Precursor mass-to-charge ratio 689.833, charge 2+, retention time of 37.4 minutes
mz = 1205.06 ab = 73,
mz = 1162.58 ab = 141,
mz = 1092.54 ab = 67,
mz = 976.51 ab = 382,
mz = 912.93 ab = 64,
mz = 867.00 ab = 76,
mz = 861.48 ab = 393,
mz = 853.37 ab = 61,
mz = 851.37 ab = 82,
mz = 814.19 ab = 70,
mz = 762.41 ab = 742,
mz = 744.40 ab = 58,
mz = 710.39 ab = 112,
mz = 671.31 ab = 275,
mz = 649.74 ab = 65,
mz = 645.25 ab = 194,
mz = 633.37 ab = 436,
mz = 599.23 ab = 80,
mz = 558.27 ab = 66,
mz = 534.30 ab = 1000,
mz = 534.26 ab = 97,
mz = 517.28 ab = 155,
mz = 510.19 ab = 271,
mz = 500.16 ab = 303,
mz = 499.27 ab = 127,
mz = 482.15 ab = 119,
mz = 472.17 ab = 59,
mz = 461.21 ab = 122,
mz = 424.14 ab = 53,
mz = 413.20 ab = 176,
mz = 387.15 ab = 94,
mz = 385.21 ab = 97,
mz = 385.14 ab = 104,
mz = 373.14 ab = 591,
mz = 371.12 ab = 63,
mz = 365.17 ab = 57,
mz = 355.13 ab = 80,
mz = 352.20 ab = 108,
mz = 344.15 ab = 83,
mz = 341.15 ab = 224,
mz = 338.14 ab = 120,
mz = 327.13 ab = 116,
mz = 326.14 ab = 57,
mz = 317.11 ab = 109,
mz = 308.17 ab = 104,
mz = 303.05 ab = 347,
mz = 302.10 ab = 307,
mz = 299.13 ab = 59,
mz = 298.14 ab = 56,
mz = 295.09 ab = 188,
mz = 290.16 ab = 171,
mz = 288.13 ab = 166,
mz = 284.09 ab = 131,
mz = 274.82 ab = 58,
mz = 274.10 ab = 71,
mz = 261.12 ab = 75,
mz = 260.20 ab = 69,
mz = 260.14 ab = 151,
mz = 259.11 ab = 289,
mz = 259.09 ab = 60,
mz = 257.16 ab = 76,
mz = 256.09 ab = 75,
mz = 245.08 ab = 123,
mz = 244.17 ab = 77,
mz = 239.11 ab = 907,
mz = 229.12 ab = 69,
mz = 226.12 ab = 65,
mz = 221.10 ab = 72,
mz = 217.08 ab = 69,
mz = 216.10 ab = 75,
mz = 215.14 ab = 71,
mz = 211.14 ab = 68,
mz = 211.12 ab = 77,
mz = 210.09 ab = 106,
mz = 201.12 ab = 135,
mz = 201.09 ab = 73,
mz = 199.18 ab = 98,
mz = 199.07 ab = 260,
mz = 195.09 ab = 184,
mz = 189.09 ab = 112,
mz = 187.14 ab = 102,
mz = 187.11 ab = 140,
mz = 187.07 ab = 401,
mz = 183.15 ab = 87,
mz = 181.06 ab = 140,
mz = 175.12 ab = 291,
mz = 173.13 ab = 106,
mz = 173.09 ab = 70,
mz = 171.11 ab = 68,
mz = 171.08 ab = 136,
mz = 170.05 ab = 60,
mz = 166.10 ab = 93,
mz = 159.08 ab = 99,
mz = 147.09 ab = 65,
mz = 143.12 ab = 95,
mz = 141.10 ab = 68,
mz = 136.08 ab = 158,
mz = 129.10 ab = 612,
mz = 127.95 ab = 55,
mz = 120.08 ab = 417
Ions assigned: 136.08 [imm. Y], 175.12 [y1+], 189.09 [a2+], 199.07 [b2-H2O+], 217.08 [b2+], 256.09 [b3-H2O+], 257.16 [y2-NH3+], 274.10 [b3+], 284.09 [internal GED-H2O], 302.10 [internal GED], 326.14 [internal EDV-H2O], 344.15 [internal EDV], 385.14 [b4-H2O+], 500.16 [b5-H2O+], 517.28 [y4-NH3+], 534.30 [y4+], 599.23 [b6-H2O+], 633.37 [y5+], 744.40 [y6-H2O+], 762.41 [y6+], 861.48 [y7+], 976.51 [y8+], 1162.58 [y10+]
Candidate sequences:
#1 ESGEDVEVPYVR - very high
Molecular formula: C59H91N15O23
Intensity explained: 34%
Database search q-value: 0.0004
Protein's organism: Homo sapiens
Peptide ends: one end was not made by the enzyme

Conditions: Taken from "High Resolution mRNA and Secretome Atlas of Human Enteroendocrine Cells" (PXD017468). Sample organism: Homo sapiens. Recorded for this sample: material: organoid conditioned medium; treatment: forskolin; dose: 10 µM; time: 24 h secretion after 5 days differentiation; extract: 10 kDa filtrate, endogenous peptides. The proteins had been digested by trypsin. Spectra were recorded on Q Exactive HF using HCD fragmentation.